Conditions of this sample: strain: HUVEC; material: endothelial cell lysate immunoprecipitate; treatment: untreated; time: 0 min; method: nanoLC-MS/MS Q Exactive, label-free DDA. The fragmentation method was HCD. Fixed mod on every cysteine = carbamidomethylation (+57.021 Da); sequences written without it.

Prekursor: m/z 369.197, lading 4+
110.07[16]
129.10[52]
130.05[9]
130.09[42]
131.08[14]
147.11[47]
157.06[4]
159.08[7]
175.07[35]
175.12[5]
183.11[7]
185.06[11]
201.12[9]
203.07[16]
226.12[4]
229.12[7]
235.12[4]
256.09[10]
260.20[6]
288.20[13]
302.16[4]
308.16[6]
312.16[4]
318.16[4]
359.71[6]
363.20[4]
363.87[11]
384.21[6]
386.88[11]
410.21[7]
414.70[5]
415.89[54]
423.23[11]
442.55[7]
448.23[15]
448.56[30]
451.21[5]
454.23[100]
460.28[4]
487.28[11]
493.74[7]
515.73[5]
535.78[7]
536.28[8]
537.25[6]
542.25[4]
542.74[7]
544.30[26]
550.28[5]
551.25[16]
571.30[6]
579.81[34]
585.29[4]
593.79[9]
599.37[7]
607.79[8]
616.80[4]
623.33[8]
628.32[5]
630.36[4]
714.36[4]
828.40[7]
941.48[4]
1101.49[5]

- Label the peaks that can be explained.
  {"y1 +K": 147.11, "y2 +I": 260.20, "y4 +EA": 460.28, "y7^2+ +NRD": 423.23, "y8^2+ +K": 487.28, "y9^2+ +N": 544.30, "y9^3+": 363.20, "y10^2+ +A": 579.81, "y10^3+": 386.88, "y11^2+ +S": 623.33, "y11^3+": 415.89, "y12^3+ +D": 454.23, "b2 +ID": 229.12, "b11^2+": 607.79, "y1-18": 129.10, "y1-17": 130.09, "y9-17^2+": 535.78, "y10-17^2+": 571.30, "a2": 201.12, "internal-SA-28": 131.08, "internal-SA": 159.08, "internal-DS-28": 175.07, "internal-DS-18": 185.06, "internal-DS": 203.07, "y9-17^2+ iso1": 536.28}

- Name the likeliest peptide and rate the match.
  * IDSANKNRDEAIK (very high, 99%)

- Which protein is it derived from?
  Myosin-9 (MYH9, P35579), residues 1626 to 1638.

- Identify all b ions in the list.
  b2 and b11.

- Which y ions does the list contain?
  y1, y2, y4, y7, y8, y9, y10, y11 and y12.